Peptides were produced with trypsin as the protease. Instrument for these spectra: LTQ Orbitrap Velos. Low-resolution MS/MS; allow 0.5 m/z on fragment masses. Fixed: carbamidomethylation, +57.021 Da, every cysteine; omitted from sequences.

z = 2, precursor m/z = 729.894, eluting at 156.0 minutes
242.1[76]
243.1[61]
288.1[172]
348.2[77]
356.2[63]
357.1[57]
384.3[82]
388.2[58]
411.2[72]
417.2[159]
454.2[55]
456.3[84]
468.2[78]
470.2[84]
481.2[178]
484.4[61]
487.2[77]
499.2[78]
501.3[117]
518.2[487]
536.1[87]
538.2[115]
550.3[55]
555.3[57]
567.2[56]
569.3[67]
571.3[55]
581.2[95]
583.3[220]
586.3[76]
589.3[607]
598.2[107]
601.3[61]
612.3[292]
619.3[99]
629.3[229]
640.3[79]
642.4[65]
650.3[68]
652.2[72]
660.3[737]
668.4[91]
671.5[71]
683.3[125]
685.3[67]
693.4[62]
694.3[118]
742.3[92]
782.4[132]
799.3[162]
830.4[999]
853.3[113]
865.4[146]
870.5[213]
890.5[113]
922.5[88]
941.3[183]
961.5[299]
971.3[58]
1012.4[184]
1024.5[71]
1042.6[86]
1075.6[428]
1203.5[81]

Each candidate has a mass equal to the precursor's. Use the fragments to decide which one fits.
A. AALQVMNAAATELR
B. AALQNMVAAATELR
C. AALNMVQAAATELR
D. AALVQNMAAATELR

B, which is AALQNMVAAATELR. A count of matched b and y ions gives 14 for A, 18 for B, 12 for C and 11 for D.

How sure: 98%
Assignments:
288.1 y2
417.2 y3
518.2 y4
589.3 y5
660.3 y6
830.4 y8
961.5 y9
1075.6 y10
538.2 y10²⁺
1203.5 y11
694.3 y13²⁺
384.3 b4
629.3 b6
799.3 b8
870.5 b9
941.3 b10
1042.6 b11
501.3 y4-NH3
571.3 y5-H2O
642.4 y6-H2O
685.3 y13-H2O²⁺
612.3 b6-NH3
782.4 b8-NH3
853.3 b9-NH3
1024.5 b11-H2O
356.2 a4
470.2 a5
601.3 a6
481.2 b5-NH3 or y9²⁺